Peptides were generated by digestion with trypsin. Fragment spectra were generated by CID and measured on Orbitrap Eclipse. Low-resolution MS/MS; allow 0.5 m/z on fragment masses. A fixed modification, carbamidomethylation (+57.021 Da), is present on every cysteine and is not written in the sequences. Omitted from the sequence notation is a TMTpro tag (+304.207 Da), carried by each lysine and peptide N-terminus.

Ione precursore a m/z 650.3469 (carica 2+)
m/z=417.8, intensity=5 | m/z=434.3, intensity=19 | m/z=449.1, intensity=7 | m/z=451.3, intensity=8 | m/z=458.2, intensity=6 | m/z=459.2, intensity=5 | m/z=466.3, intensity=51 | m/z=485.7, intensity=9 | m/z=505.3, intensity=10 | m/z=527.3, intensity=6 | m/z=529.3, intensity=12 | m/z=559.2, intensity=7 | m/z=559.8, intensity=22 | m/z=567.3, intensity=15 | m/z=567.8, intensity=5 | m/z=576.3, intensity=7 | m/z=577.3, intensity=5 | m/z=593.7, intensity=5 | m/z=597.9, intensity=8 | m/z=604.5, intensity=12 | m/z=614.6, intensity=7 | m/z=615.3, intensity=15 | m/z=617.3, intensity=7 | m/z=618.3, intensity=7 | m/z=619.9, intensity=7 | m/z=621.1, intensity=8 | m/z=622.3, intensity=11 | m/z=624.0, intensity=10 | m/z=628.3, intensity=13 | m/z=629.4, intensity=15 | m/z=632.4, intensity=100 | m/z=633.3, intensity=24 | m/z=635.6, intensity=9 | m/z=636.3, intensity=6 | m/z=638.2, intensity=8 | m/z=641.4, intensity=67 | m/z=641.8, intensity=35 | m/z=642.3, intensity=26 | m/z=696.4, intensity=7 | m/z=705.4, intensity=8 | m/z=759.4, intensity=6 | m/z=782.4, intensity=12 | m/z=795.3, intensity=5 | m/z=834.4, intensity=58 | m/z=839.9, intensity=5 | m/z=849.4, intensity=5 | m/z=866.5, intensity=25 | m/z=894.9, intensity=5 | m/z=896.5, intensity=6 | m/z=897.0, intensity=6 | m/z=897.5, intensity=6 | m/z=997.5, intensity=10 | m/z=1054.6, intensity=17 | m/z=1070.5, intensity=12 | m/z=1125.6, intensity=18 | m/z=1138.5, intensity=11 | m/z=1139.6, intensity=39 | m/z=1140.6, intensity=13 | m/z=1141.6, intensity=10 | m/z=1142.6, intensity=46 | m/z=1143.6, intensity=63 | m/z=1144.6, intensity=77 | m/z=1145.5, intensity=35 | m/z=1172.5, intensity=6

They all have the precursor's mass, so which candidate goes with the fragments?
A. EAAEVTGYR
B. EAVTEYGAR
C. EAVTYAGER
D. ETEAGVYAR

Candidate B. b and y ion matches: 7 for A, 12 for B, 8 for C and 5 for D.

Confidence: 0.99
Matched peaks: 434.3 b1; 466.3 y4; 505.3 b2; 576.3 a3; 604.5 b3; 641.4 parent-H2O++; 696.4 y6; 705.4 b4; 795.3 y7; 834.4 b5; 849.4 y8-NH3; 866.5 y8; 997.5 b6; 1054.6 b7; 1125.6 b8